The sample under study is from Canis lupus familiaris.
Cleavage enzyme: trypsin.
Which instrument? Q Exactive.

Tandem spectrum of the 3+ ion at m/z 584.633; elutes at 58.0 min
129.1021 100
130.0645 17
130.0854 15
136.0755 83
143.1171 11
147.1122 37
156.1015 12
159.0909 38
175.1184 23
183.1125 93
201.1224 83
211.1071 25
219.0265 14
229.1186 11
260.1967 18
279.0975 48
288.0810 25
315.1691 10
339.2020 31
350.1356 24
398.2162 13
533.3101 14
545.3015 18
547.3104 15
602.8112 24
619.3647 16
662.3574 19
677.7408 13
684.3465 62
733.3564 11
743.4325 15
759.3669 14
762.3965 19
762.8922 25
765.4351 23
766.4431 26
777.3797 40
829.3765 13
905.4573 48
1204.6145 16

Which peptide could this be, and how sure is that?
EVGVYDALKDESWLK (confidence 99%)

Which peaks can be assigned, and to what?
y1 at 147.1122, y2 at 260.1967, y4 at 533.3101, y5 at 662.3574, y6 at 777.3797, y7 at 905.4573, y9^2+ at 545.3015, y10 at 1204.6145, y10^2+ at 602.8112, y11^2+ at 684.3465, y13^2+ at 762.3965, b2 at 229.1186, y1-18 at 129.1021, y1-17 at 130.0854, y6-18 at 759.3669, b2-18 at 211.1071, a2 at 201.1224, int YD at 279.0975, int YDA at 350.1356, imm Y at 136.0755, imm W at 159.0909, y13^2+ M+1 at 762.8922

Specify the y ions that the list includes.
y1, y2, y4, y5, y6, y7, y9, y10, y11 and y13.

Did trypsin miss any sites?
Missed cleavage count: 1; located after K9.

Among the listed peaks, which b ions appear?
b2.

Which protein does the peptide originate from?
Malate dehydrogenase 1 (MDH1, A0A8I3P822), residues 206 to 220.